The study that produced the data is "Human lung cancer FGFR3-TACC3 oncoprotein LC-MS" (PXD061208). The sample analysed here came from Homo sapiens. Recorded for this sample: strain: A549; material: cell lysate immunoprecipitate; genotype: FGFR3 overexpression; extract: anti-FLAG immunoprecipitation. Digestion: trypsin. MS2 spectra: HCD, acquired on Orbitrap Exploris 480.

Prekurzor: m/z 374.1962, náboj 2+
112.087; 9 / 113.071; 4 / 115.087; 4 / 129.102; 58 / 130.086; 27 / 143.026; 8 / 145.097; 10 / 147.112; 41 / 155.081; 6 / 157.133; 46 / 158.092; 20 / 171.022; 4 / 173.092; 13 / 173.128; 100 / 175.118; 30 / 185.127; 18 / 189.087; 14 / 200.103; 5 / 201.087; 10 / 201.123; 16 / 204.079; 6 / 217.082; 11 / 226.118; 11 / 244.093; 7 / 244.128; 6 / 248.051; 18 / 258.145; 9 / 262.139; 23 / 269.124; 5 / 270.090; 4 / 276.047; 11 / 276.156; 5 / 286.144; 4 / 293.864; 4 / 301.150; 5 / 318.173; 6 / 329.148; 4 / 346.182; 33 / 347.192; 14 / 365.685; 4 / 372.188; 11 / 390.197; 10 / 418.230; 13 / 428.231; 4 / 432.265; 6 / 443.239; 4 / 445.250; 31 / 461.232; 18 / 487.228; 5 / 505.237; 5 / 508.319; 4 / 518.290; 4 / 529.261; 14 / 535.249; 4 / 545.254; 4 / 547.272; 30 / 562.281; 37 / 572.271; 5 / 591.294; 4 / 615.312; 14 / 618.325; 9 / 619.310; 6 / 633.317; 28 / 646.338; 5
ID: TVEAAEK
Assignment confidence: 99%
Mods: none
Calculated monoisotopic mass: 746.3810 Da
Share of listed intensity explained: 37%
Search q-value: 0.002
From protein: Ribosome quality control complex subunit NEMF (NEMF, O60524)
Stretches of unproven order: none
Assigned peaks: {"147.112": "y1", "276.156": "y2", "347.192": "y3", "418.230": "y4", "547.272": "y5", "646.338": "y6", "201.123": "b2", "129.102": "y1-H2O", "130.086": "y1-NH3", "258.145": "y2-H2O", "529.261": "y5-H2O", "173.128": "a2", "365.685": "precursor-NH3 2+"}